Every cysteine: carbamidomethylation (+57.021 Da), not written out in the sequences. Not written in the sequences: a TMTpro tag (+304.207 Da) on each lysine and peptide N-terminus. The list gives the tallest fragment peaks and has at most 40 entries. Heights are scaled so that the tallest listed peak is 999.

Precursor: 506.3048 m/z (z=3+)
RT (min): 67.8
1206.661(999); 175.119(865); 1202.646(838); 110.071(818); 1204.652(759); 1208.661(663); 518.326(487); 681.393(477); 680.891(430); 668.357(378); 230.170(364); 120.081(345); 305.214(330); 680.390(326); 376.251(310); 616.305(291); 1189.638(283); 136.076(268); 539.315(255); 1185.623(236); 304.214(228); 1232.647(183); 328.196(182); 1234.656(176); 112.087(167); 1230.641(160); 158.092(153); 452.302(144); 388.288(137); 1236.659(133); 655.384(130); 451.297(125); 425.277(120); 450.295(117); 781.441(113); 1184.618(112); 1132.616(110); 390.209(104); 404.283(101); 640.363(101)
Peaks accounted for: 175.119 is y1 +R; 304.214 is y2^2 +K; 425.277 is y4^2 +LE; 376.251 is b1 +A; 539.315 is b2 +Y; 668.357 is b3 +E; 781.441 is b4 +L; 158.092 is y1-17; 640.363 is a3; 112.087 is immonium R-17; 136.076 is immonium Y; 305.214 is intact tag
ID: AYELEKR
Chance of being right: 0.80
Next best: AYEIEKR (confidence 0.15)

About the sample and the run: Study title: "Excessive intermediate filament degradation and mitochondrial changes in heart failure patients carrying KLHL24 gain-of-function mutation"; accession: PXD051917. Sample origin: Homo sapiens. Cleaved with trypsin. The measurements used Orbitrap Exploris 480 as the mass spectrometer and HCD for fragmentation.